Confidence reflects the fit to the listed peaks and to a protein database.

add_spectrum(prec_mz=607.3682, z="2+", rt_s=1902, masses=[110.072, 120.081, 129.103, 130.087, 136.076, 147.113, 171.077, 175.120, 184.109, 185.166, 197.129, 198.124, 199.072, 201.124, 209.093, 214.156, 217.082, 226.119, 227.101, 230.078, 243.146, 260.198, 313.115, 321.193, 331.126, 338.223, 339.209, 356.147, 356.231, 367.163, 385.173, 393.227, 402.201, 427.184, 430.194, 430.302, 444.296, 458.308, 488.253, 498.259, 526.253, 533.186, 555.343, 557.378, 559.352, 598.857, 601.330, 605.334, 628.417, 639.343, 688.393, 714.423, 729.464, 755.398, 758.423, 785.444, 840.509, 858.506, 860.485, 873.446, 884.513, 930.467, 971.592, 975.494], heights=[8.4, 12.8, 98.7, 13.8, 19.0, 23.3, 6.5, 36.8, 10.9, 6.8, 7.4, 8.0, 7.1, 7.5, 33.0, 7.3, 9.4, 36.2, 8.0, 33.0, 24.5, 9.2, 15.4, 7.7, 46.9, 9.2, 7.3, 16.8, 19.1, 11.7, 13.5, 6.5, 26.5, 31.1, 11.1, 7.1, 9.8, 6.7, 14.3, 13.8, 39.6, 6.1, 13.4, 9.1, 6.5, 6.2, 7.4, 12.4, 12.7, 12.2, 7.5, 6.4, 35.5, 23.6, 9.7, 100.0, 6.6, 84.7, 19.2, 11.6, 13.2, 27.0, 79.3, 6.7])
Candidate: NKLETAIGVLR (99%)
PTMs: none; Elemental formula: C53H96N16O16; Calculated monoisotopic mass: 1212.7190 Da; Mass error: +2.3 ppm; Matched intensity: 30%; Bond coverage: 7 of 10; Observed mass: 1212.722 Da
What each peak is: 175.120 y1+ +R, 444.296 y4+ +GVL, 557.378 y5+ +I, 628.417 y6+ +A, 729.464 y7+ +T, 858.506 y8+ +E, 971.592 y9+ +L, 243.146 b2+ +NK, 356.231 b3+ +L, 226.119 b2-NH3+, 338.223 b3-H2O+, 639.343 b6-H2O+, 598.857 prec-NH3++
Probably mixed in: TDNVPEEAVIK/2 at m/z 607.82, with 147.113 y1+, 217.082 b2+, 260.198 y2+, 331.126 b3+, 430.194 b4+, 430.302 y4+, 559.352 y5+, 688.393 y6+, 785.444 y7+, 884.513 y8+

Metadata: Proteins were subjected to digestion with trypsin. Frag. method: HCD.